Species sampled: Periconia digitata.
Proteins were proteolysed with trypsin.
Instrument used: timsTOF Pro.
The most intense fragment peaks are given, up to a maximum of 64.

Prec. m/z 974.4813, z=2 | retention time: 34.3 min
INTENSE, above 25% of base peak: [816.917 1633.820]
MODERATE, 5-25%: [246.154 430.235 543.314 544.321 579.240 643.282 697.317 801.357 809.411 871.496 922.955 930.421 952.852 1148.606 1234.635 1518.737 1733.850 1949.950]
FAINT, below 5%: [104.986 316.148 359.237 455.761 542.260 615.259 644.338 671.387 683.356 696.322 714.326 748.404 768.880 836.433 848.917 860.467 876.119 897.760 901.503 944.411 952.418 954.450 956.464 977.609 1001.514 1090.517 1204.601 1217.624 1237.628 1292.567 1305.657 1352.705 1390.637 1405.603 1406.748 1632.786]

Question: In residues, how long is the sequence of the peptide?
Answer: 18 residues.

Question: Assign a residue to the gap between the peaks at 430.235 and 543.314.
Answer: The residue matching the gap of 113.079 is leucine or isoleucine (L/I), residue mass 113.084.

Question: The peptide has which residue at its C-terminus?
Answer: Arginine, i.e. R.

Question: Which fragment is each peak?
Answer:
- y2, 246.154
- b3, 316.148
- y4, 430.235
- y5, 543.314
- b6, 643.282
- y12-H2O²⁺, 644.338
- b7-H2O, 696.322
- b7, 714.326
- b8, 801.357
- y15²⁺, 816.917
- y8, 871.496
- b9-H2O, 930.421
- y11-NH3, 1217.624
- y11, 1234.635
- b12, 1292.567
- y12, 1305.657
- y13, 1406.748
- b14, 1518.737
- y15, 1632.786
- y16, 1733.850

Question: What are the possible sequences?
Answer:
#1 DVTPETASFENTILPSAR (99%)

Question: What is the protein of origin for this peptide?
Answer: Peptidase M3A/M3B catalytic domain-containing protein (PDIGIT_LOCUS10210, A0A9W4XX57), residues 48 to 65.